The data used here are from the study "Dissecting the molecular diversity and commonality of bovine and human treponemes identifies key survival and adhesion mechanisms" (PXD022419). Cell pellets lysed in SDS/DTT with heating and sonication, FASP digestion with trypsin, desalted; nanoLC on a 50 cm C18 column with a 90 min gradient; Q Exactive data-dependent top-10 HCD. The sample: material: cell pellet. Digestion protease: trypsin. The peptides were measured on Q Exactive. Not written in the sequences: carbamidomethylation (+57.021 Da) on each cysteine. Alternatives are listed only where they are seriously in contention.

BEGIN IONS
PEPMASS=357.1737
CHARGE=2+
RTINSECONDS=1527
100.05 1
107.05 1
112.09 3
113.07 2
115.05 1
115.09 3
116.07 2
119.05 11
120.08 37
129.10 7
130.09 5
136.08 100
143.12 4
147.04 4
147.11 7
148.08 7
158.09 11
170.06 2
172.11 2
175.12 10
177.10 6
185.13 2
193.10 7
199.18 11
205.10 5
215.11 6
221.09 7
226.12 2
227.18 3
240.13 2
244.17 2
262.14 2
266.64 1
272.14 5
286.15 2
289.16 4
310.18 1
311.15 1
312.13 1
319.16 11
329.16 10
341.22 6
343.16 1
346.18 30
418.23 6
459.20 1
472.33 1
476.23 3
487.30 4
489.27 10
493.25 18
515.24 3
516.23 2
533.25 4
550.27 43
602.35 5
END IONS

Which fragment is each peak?
175.12 is y1 +R | 289.16 is y3 +GG | 346.18 is y4 +G | 493.25 is y5 +F | 550.27 is y6 +G | 221.09 is b2 +YG | 158.09 is y1-NH3 | 215.11 is y2-NH3 | 272.14 is y3-NH3 | 329.16 is y4-NH3 | 476.23 is y5-NH3 | 533.25 is y6-NH3 | 193.10 is a2 | 115.05 is internal GG | 177.10 is internal GF-CO | 205.10 is internal GF | 112.09 is immonium R-NH3 | 120.08 is immonium F | 136.08 is immonium Y

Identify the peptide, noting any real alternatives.
YGFGGGR
Conf.: very high

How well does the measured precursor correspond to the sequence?
Taking 357.1719 as the calculated m/z, the error equals +5.0 ppm.

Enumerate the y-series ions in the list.
y1, y3, y4, y5 and y6.

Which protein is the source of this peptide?
Large ribosomal subunit protein uL3 (rplC, A0AA87NT12, Treponema medium), residues 123 to 129.

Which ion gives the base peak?
At m/z 136.08: immonium Y, corresponding to the immonium ion of tyrosine.